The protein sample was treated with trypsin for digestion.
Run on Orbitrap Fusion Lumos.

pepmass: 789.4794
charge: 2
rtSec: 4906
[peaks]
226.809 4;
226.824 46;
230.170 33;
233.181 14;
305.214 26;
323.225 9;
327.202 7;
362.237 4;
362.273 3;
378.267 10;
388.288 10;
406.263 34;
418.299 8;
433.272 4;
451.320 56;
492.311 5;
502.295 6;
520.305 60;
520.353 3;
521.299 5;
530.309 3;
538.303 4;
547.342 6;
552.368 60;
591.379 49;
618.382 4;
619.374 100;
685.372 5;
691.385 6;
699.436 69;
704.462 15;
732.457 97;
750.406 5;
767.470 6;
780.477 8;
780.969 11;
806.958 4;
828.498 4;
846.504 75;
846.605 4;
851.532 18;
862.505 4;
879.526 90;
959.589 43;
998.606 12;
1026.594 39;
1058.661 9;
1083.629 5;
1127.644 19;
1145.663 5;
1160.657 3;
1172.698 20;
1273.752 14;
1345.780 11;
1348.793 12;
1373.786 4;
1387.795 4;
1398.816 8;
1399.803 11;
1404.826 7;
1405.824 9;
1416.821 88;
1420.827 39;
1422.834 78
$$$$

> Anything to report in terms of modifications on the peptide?
Modified: yes (a TMTpro tag on the N-terminus and a TMTpro tag on K8).

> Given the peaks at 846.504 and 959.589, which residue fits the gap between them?
The match is leucine or isoleucine (L/I): gap 113.085, residue mass 113.084.

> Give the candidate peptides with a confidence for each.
{"[TMTpro]-TNVLFFTK[TMTpro]": "very strong, 99%"}

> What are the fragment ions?
intact tag: 305.214
internal-NVL: 327.202
a1: 378.267
b1: 406.263
y1: 451.320
a2: 492.311
b2-H2O: 502.295
b2: 520.305
y2: 552.368
a3: 591.379
b3: 619.374
y3: 699.436
a4: 704.462
b4: 732.457
parent-H2O++: 780.477
parent-NH3++: 780.969
y4-H2O: 828.498
y4: 846.504
a5: 851.532
b5-NH3: 862.505
b5: 879.526
y5: 959.589
a6: 998.606
b6: 1026.594
y6: 1058.661
b7: 1127.644
y7: 1172.698

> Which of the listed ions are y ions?
y1, y2, y3, y4, y5, y6 and y7.